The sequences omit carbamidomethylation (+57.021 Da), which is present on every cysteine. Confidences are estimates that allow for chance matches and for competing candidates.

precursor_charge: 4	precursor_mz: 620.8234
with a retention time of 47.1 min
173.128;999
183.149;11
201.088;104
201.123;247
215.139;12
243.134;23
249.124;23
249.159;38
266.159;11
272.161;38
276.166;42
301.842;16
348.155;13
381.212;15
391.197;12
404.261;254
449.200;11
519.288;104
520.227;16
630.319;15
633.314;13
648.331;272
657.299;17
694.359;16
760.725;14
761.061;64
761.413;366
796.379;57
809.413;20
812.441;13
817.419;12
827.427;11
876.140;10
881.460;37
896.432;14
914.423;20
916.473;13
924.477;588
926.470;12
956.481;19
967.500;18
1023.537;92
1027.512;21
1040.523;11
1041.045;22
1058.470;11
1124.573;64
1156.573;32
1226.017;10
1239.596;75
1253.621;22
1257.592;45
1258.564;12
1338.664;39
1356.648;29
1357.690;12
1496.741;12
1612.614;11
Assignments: y3 +TRK = 404.261, y4 +D = 519.288, y5 +E = 648.331, y6 +L = 761.413, y6 2+ = 381.212, y7 +Y = 924.477, y8 +V = 1023.537, y9 +T = 1124.573, y10 +E = 1253.621, y13 2+ +KEL = 812.441, y15 2+ +AH = 916.473, y17 2+ +FT = 1040.523, y19 3+ +AE = 760.725, b2 +SL = 201.123, b3 +A = 272.161, y5-H2O = 630.319, b9-H2O = 967.500, b12-H2O = 1338.664, a2 = 173.128, parent 3+ = 827.427, internal-AE = 201.088, internal-EL-CO = 215.139, internal-EL = 243.134, internal-FT = 249.124, internal-HK = 266.159, internal-AEF = 348.155, internal-AEFT = 449.200
Match: SLAEFTAHKELETVYLEDTRK, probability 99%
Modified residues: none
Chemical formula: C110H174N28O37
Monoisotopic mass: 2479.2595 Da
Bond coverage: 13 of 20
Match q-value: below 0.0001
From protein: Coatomer subunit beta (SMACR_07343, A0A8S8ZH61)
Protein's organism: Sordaria macrospora
Measured neutral mass: 2479.264 Da

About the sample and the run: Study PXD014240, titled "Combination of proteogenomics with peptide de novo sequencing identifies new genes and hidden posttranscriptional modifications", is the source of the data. The analysed material came from Sordaria macrospora. Proteins were proteolysed with trypsin.